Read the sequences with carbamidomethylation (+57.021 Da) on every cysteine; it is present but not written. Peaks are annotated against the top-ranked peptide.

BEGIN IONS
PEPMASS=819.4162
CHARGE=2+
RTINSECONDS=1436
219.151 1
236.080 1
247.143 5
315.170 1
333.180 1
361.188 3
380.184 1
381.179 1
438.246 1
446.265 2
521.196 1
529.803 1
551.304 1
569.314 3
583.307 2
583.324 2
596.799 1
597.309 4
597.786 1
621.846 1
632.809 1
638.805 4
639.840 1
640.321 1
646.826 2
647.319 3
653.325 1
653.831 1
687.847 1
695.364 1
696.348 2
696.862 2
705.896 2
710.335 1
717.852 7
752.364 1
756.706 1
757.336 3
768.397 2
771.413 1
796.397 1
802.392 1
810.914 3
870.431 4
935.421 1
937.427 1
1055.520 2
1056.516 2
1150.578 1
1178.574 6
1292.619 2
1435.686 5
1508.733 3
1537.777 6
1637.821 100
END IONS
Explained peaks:
219.151,a2
247.143,b2
315.170,y3-H2O
333.180,y3
361.188,int FVN
446.265,y4
583.324,y5
596.799,b10^2
597.309,b5
653.325,b11^2
653.831,b11^2 M+1
696.348,y12^2
717.852,b12^2
757.336,b6
768.397,y7
810.914,precursor-NH3^2
870.431,b7
1055.520,b9
1056.516,b9 M+1
1178.574,y10
1292.619,y11
1637.821,precursor
Top candidate: VFVNHCIGQHLEGK (prob. 99%)
Monoisotopic mass: 1636.8144 Da | Precursor mass error: +2.1 ppm | Explained intensity: 73% | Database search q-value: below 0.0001 | Species: Caulobacter vibrioides | Precursor neutral mass: 1636.818 Da | Order taken from the database: V1-F2, G8-Q9, G13-K14

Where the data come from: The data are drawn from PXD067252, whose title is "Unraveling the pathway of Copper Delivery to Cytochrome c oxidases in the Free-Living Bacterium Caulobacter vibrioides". Organism of origin: Caulobacter vibrioides NA1000. Sample details: strain: NA1000; material: whole cells. The peptides come from proteins digested with trypsin. Source instrument: timsTOF Pro.